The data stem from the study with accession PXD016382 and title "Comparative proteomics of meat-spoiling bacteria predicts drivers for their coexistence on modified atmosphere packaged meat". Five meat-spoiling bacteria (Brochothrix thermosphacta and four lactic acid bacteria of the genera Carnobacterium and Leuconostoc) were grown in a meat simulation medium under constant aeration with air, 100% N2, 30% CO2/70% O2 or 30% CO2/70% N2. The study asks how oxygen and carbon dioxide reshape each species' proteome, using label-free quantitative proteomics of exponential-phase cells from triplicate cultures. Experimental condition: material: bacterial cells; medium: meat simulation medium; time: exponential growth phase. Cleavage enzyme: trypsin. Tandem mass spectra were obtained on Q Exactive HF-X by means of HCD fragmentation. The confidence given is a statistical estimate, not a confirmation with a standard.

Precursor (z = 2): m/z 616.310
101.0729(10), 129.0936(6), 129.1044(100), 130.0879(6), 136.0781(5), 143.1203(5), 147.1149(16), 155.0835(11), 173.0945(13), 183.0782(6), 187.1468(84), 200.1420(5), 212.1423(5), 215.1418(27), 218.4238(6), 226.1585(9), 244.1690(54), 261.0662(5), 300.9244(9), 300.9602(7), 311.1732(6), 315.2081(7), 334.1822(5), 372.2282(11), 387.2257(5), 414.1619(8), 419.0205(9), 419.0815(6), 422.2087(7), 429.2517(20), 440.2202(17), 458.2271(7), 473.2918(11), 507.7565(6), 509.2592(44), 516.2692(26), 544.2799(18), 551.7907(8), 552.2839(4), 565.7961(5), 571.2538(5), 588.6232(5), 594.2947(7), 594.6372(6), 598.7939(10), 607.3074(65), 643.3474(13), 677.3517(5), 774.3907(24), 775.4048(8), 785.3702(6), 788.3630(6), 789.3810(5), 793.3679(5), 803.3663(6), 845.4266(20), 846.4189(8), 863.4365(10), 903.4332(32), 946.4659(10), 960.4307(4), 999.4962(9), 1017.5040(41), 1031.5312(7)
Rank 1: EAKEMVDNAPK - secure
Modified residues: none | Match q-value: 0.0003 | Protein: Large ribosomal subunit protein bL12 (rplL, A0A1D2L462) | Position in protein: 82-92 | Taxon: Brochothrix thermosphacta | Residues whose order the peaks leave open: none
Peak identities: 147.1149 = y1 +K; 244.1690 = y2 +P; 315.2081 = y3 +A; 429.2517 = y4 +N; 544.2799 = y5 +D; 643.3474 = y6 +V; 774.3907 = y7 +M; 903.4332 = y8 +E; 1031.5312 = y9 +K; 516.2692 = y9++; 551.7907 = y10++ +A; 458.2271 = b4; 803.3663 = b7 +MVD; 129.1044 = y1-H2O; 130.0879 = y1-NH3; 226.1585 = y2-H2O; 507.7565 = y9-NH3++; 183.0782 = b2-H2O; 311.1732 = b3-H2O; 440.2202 = b4-H2O; 571.2538 = b5-H2O; 785.3702 = b7-H2O; 173.0945 = a2; 607.3074 = p-H2O++